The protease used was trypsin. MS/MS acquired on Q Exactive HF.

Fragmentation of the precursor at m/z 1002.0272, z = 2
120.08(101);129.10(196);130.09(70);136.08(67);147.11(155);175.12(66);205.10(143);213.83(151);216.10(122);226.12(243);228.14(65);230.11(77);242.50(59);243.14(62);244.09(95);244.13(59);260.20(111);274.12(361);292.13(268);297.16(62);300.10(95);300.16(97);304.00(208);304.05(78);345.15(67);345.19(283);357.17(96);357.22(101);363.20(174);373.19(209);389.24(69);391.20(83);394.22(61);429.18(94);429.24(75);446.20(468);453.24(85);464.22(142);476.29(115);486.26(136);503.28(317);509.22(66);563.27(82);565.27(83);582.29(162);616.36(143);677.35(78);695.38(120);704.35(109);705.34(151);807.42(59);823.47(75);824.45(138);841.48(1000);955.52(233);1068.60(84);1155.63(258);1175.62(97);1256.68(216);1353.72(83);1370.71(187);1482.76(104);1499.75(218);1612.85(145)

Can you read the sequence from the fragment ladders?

Precursor (2+) at m/z 1002.0272: neutral mass 2002.040 Da.

y series, C-terminal end first, starting from the mass of water plus a proton (19.018):
y1 147.11: +128.09 = K
y2 260.20: +113.09 = L/I
y3 389.24: +129.04 = E
y4 503.28: +114.04 = N
y5 616.36: +113.08 = L/I
y7 841.48: +225.12 = tentatively P + Q, order unknown
y8 955.52: +114.04 = N
y9 1068.60: +113.08 = L/I
y10 1155.63: +87.03 = S
y11 1256.68: +101.05 = T
y12 1370.71: +114.03 = N
y13 1499.75: +129.04 = E
y14 1612.85: +113.10 = L/I
Last y -> MH+ (whole peptide): 390.20 = residues not identified by this step

b-ion ladder, read starting at the N-terminus, from a single proton (1.007):
b2 205.10: +204.09 = tentatively F + G, order unknown
b3 292.13: +87.03 = S
b4 391.20: +99.07 = V

So far the sequence reads {204.09}SVLENTSLN{225.12}LNELK, with masses in place of the unread parts. I and L are not distinguished.

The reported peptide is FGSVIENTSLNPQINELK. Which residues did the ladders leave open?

Gap 204.09 -> FG (204.090)
Gap 225.12 -> PQ (225.111)
Peptide mass: 2002.037 Da (calculated).

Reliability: 99%
Annotated peaks: 120.08 -> immonium F, 129.10 -> y1-H2O, 130.09 -> y1-NH3, 147.11 -> y1, 205.10 -> b2, 216.10 -> int NT, 226.12 -> int PQ, 228.14 -> int LN, 243.14 -> int IE, 244.09 -> int EN, 244.13 -> int GSV, 260.20 -> y2, 274.12 -> b3-H2O, 292.13 -> b3, 363.20 -> a4, 373.19 -> b4-H2O, 389.24 -> y3, 391.20 -> b4, 453.24 -> int LNPQ, 486.26 -> b5-H2O, 503.28 -> y4, 582.29 -> int PQINE, 616.36 -> y5, 677.35 -> y12-NH3++, 823.47 -> y7-H2O, 824.45 -> y7-NH3, 841.48 -> y7, 955.52 -> y8, 1068.60 -> y9, 1155.63 -> y10, 1256.68 -> y11, 1370.71 -> y12, 1482.76 -> b14-H2O, 1499.75 -> y13, 1612.85 -> y14